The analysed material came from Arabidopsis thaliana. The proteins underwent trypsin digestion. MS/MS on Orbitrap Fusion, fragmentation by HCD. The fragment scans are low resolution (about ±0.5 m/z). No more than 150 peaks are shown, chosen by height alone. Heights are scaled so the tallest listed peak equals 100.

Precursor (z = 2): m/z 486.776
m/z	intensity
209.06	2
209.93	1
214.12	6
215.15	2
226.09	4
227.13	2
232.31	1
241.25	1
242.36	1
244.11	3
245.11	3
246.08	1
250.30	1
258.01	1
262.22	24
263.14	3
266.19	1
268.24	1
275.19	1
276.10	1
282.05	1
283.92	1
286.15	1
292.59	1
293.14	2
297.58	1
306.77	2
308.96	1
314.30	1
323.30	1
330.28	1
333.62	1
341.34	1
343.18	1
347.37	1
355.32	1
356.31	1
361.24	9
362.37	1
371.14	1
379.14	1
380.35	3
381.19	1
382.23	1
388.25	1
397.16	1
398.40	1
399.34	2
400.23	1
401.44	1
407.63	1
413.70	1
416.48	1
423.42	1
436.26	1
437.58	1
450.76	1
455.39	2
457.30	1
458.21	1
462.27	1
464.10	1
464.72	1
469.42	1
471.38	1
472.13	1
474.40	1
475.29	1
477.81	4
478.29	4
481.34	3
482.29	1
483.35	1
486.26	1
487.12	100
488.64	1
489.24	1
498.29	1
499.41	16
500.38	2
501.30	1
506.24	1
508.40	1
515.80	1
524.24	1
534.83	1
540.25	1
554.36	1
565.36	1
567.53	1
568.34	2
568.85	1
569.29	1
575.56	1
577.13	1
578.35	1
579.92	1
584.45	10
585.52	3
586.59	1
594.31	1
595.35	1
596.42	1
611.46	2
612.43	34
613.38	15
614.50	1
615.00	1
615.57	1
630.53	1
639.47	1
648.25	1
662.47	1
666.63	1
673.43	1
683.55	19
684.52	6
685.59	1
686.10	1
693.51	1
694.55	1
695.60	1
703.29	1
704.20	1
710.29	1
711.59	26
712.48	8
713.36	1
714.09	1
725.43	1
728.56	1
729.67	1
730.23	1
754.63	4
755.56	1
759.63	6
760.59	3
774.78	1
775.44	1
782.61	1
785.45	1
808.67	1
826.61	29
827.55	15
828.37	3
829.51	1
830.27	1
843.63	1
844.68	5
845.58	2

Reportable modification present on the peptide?
Modifications to report: none.

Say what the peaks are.
262.22 y2 +DK, 361.24 y3 +V, 662.47 y6 +STI, 759.63 y7 +P, 214.12 b2 +GR, 398.40 b4 +PS, 499.41 b5 +T, 612.43 b6 +I, 711.59 b7 +V, 826.61 b8 +D, 244.11 y2-H2O, 245.11 y2-NH3, 481.34 b5-H2O, 477.81 precursor-H2O^2, 362.37 y3 M+1, 482.29 b5-H2O M+1, 500.38 b5 M+1, 613.38 b6 M+1, 712.48 b7 M+1, 760.59 y7 M+1, 827.55 b8 M+1

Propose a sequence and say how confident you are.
{"GRPSTIVDK": "99%"}

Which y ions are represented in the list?
y2, y3, y6 and y7.

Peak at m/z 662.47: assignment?
The peak at m/z 662.47 belongs to y6, i.e. the last 6 residues (STIVDK), charge 1+.

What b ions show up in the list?
b2, b4, b5, b6, b7 and b8.